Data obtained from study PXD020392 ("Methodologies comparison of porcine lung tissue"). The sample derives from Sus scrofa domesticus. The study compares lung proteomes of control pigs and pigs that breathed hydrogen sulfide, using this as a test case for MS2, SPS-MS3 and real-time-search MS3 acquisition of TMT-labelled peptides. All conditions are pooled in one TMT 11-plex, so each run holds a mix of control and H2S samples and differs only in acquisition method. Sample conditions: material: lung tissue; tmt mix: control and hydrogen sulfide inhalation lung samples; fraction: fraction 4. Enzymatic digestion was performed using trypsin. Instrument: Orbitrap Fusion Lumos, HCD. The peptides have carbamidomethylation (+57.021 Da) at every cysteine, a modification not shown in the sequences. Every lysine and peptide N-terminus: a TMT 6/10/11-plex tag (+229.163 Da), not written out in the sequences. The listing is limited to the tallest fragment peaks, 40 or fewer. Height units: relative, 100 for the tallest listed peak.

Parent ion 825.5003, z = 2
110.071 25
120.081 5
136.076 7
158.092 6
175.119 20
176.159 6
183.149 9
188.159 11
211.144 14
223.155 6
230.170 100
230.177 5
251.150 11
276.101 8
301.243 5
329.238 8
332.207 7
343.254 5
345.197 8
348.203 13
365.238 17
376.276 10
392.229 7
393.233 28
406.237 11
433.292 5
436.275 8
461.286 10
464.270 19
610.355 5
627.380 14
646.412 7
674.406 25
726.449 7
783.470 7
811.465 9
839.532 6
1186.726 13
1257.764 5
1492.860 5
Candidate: YAPLHLVPLIER [99%]
Modified residues: only the fixed ones | Elemental formula: C76[13C]4H129N18[15N]O18 | Monoisotopic mass: 1648.9868 Da | Precursor mass error: -0.4 ppm | Share of listed intensity explained: 79% | Backbone bonds with an ion: 7 of 11 | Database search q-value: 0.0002
Peak labels:
110.071 25 imm H
120.081 5 ?
136.076 7 imm Y
158.092 6 y(1)-17
175.119 20 y(1)
176.159 6 ?
183.149 9 int. PL-28
188.159 11 ?
211.144 14 int. PL
223.155 6 int. LH-28
230.170 100 tag ion
230.177 5 ?
251.150 11 int. LH
276.101 8 ?
301.243 5 ?
329.238 8 ?
332.207 7 ?
343.254 5 ?
345.197 8 ?
348.203 13 int. PLH
365.238 17 a(1)
376.276 10 ?
392.229 7 ?
393.233 28 b(1)
406.237 11 ?
433.292 5 ?
436.275 8 a(2)
461.286 10 int. PLHL
464.270 19 b(2)
610.355 5 y(5)-17
627.380 14 y(5)
646.412 7 a(4)
674.406 25 b(4)
726.449 7 y(6)
783.470 7 a(5)
811.465 9 b(5)
839.532 6 y(7)
1186.726 13 y(10)
1257.764 5 y(11)
1492.860 5 ?